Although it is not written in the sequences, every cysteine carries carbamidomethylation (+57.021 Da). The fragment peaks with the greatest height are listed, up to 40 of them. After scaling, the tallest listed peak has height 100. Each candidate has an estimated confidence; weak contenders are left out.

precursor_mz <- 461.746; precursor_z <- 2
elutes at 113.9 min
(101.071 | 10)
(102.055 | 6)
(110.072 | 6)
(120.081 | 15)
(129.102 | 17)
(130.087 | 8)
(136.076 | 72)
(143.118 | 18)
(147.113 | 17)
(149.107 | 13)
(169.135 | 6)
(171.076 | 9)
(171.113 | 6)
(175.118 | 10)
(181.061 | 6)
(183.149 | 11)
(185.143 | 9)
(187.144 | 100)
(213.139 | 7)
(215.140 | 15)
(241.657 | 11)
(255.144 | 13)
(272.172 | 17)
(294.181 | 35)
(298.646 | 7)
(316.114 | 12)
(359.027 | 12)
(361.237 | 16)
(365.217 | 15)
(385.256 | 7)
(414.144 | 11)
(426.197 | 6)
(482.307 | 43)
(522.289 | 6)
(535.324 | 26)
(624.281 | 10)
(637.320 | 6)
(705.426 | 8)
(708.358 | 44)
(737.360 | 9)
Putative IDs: {"TLADEVFK": 0.99}
Modified residues: none | Theoretical neutral mass: 921.4807 Da | Share of listed intensity explained: 42% | Bonds covered: 5 of 7 | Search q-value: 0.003 | Precursor neutral mass: 921.477 Da | Residues the ladder does not order: T1-L2, E5-V6
Peak labels:
102.055 imm(E)
120.081 imm(F)
129.102 y1-H2O
130.087 y1-NH3
147.113 y1
187.144 a2
215.140 b2
294.181 y2
316.114 ADE internal
522.289 y4
637.320 y5
708.358 y6

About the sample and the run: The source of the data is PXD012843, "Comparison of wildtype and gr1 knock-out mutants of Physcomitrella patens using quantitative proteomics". Biological source: Physcomitrium patens. Sample details: material: protonema; treatment: high light; time: 1 h; mixed genotypes: wild type background (plastid roGFP2 sensor line) and gr1 knockout. The peptides come from proteins digested with trypsin. Measured on Q Exactive (HCD).